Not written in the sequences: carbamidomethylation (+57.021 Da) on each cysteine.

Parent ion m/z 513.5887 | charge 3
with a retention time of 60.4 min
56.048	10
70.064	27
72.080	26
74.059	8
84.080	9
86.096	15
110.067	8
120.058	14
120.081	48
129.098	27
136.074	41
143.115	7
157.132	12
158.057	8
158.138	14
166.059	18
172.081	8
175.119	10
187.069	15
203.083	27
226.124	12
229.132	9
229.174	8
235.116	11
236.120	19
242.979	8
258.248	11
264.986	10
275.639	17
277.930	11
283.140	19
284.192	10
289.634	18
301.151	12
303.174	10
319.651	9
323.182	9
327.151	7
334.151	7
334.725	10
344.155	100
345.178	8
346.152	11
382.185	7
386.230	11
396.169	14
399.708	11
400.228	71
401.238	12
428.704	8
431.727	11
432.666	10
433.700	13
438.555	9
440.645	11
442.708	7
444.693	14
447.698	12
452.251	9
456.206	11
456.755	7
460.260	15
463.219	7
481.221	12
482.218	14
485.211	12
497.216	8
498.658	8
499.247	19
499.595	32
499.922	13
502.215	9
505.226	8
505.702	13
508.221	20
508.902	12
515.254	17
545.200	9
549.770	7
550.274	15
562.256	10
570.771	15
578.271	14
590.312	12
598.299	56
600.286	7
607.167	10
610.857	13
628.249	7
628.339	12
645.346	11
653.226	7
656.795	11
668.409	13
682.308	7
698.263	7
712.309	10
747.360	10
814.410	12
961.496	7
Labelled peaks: 344.155 b3 | 400.228 y3 | 598.299 y9^2+ | 120.081 imm F | 70.064 imm P | 289.634 b5^2+ | 515.254 y4 | 86.096 imm L/I | 550.274 a5 | 578.271 b5 | 814.410 y6 | 628.339 y5 | 447.698 b7-17^2+ | 456.206 b7^2+ | 303.174 y2 | 175.119 y1 | 84.080 imm K-17 | 229.132 b2 | 549.770 y8^2+ | 382.185 internal-PHF | 961.496 y7
Top hit: (+43.01)-GKDPHFWLDPQR
Probability: 75%
Also possible: GK(+43.01)DPHFWLDPQR - 15%
Source protein: Adhesin (znuA, I3R775)
Organism: Haloferax mediterranei

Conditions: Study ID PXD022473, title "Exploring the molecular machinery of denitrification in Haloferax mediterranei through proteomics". The sample material stems from Haloferax mediterranei ATCC 33500. Recorded for this sample: strain: R-4 (ATCC 33500); material: membrane fraction (detergent micelles); genotype: wild type; treatment: anaerobic with 50 mM nitrate (denitrifying); time: 6 days anaerobic incubation; medium: 20% salt water with 0.5% yeast extract; extract: Triton X-100 solubilised membrane proteins; method: reversed-phase peptide LC, positive ESI QTOF, Auto MS/MS. The digestion used trypsin. Fragmentation was carried out by CID.